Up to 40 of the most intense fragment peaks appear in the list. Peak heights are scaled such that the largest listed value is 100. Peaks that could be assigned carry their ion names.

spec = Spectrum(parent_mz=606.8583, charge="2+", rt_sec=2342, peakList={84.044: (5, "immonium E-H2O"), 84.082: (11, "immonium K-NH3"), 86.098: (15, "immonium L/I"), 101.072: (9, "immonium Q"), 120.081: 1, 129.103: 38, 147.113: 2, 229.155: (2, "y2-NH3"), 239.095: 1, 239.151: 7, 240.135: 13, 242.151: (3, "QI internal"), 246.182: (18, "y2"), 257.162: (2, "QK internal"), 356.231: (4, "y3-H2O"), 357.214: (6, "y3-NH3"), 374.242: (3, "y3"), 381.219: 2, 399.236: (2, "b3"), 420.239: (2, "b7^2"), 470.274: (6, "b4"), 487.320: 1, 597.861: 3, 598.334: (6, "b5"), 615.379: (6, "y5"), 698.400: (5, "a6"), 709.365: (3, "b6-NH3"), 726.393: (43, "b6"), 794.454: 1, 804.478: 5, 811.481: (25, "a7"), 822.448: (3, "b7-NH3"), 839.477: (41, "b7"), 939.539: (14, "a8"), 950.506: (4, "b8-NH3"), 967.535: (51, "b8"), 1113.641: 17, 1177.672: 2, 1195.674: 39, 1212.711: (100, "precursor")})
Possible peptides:
1) RELAQQIQKV (confidence 0.99)
Chemical formula: C52H93N17O16
Monoisotopic mass: 1211.6986 Da
Precursor error: +2.8 ppm
Explained intensity: 75%
Cleavages seen: 6 of 9
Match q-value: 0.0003
Measured neutral mass: 1211.702 Da
Stretches of unproven order: R1-L3, K9-V10

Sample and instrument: Sample from Homo sapiens. Recorded for this sample: extract: MHC class I immunoprecipitated peptides. The spectra come from peptides that were not subjected to protease digestion. Spectra were acquired on orbitrap.